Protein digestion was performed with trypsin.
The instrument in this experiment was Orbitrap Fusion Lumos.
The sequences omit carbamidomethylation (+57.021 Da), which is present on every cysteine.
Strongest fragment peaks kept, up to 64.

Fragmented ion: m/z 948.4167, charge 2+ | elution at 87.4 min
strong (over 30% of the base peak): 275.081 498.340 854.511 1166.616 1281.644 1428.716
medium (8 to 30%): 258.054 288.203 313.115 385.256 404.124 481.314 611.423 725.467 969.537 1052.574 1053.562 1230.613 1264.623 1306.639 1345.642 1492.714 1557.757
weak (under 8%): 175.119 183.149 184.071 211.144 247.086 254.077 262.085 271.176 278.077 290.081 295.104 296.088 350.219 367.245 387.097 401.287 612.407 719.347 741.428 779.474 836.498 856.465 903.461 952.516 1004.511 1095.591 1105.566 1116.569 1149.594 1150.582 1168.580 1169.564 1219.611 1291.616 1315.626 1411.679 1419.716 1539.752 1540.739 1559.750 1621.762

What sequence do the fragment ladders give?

The 2+ precursor ion, m/z 948.4167, has neutral mass 1894.819 Da.

From a start of water plus a proton (19.018), the y ions read from the C-terminal end:
y2 288.203: +269.185 = a gap, perhaps L/I + R
y3 401.287: +113.084 = L/I
y4 498.340: +97.053 = P
y5 611.423: +113.083 = L/I
y6 725.467: +114.044 = N
y7 854.511: +129.044 = E
y8 969.537: +115.026 = D
y9 1116.569: +147.032 = M(+15.99)
y10 1230.613: +114.044 = N
y11 1345.642: +115.029 = D
y12 1492.714: +147.072 = F
y13 1621.762: +129.048 = E
What is left from the last y ion to MH+: 274.06 = a gap, perhaps C(+57.02) + N

b ladder (N-terminus first), start = proton (1.007):
b2 275.081: +274.074 = a gap, perhaps C(+57.02) + N
b3 404.124: +129.043 = E

Together the steps give <274.074>EFDNM[Oxidation]DENLPL<269.185>, with each open stretch written as its mass. L is written for L/I.

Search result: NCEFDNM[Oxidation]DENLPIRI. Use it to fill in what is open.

The gap of 274.074 is NC[Carbamidomethyl], calculated 274.074.
The gap of 269.185 is RI, calculated 269.185.
The whole peptide comes to 1894.819 Da, against 1894.819 measured.

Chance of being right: 99%
Fragment annotation: 498.340 [y4] | 1281.644 [y11-CH4SO] | 1428.716 [y12-CH4SO] | 1166.616 [y10-CH4SO] | 854.511 [y7] | 275.081 [b2] | 969.537 [y8] | 1557.757 [y13-CH4SO] | 404.124 [b3] | 725.467 [y6] | 611.423 [y5] | 481.314 [y4-NH3] | 288.203 [y2] | 1052.574 [y9-CH4SO] | 1345.642 [y11] | 1492.714 [y12] | 1230.613 [y10] | 258.054 [b2-NH3] | 836.498 [y7-H2O] | 1116.569 [y9] | 367.245 [PIR internal] | 290.081 [CE internal] | 1621.762 [y13] | 247.086 [a2] | 387.097 [b3-NH3] | 271.176 [y2-NH3] | 262.085 [NM[Oxidation] internal] | 952.516 [y8-NH3] | 211.144 [LP internal] | 401.287 [y3] | 183.149 [LP-CO internal]
Likely co-fragmented peptide: AVCM[Oxidation]LSNTTAISEAWAR/2 at m/z 948.95, with 175.119 [y1] | 719.347 [y6] | 1004.511 [y9] | 1105.566 [y10] | 1219.611 [y11] | 1306.639 [y12] | 1419.716 [y13]